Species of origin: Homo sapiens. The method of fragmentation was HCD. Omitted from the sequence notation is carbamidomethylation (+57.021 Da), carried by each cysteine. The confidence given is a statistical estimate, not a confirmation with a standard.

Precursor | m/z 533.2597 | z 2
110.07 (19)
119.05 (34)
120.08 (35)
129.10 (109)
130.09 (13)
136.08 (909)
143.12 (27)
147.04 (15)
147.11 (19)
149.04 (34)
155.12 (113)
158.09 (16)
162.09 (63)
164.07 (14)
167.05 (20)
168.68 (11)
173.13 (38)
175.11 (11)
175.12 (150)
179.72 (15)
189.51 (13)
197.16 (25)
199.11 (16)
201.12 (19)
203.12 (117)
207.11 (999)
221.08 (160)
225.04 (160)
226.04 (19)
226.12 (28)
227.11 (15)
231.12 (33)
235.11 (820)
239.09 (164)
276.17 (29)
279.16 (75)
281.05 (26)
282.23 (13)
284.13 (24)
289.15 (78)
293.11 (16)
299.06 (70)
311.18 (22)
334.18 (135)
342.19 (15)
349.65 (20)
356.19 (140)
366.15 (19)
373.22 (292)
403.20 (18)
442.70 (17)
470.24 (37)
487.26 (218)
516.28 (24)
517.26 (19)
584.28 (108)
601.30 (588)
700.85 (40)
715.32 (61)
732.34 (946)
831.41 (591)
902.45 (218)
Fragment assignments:
a2	207.11
y6	732.34
imm Y	136.08
b2	235.11
y7	831.41
y5	601.30
y3	373.22
y4	487.26
y8	902.45
y1	175.12
y3-NH3	356.19
b3	334.18
internal-VM-CO	203.12
y5-NH3	584.28
y6-NH3	715.32
y4-NH3	470.24
internal-VM	231.12
y2	276.17
internal-PT	199.11
y1-NH3	158.09
Assignment: YAVMNNPTR
Match probability: 0.99
Elemental formula: C45H72N14O14S | Calculated mass: 1064.5073 Da | Mass error: -2.3 ppm | Observed mass: 1064.505 Da